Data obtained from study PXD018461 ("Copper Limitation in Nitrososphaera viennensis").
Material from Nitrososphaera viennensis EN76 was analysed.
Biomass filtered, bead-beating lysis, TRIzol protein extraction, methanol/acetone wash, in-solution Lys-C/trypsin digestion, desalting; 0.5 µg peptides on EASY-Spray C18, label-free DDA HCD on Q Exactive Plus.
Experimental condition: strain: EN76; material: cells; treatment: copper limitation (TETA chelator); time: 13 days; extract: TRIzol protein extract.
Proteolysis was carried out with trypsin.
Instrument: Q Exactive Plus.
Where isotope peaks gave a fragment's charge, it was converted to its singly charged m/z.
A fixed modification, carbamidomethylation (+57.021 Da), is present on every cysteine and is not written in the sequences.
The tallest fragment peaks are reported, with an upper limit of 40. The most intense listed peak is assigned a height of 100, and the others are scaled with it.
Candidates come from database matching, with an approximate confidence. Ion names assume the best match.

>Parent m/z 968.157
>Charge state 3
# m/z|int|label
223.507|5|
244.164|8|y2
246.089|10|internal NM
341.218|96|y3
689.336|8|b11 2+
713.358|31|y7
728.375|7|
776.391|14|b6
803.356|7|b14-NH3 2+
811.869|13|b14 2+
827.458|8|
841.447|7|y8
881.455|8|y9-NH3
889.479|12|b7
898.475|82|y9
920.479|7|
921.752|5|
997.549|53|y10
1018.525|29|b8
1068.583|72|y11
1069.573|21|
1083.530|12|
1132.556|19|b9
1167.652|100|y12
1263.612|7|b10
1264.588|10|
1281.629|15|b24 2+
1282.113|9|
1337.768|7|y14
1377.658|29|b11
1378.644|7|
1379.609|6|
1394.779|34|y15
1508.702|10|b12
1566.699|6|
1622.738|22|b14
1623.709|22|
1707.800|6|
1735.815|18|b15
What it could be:
* VIDRYELENMNMGGIVAVGKGSNNPPK, probability 99%
Molecular formula: C124H204N36O40S2
Explained intensity: 85%
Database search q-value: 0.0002
Protein: Probable cytosol aminopeptidase (pepA, A0A060HHF3)
Protein positions: 213-239
Organism: Nitrososphaera viennensis
Precursor neutral mass: 2901.449 Da
Order not fixed by the main ion series: V1-E6, G21-N24, P26-K27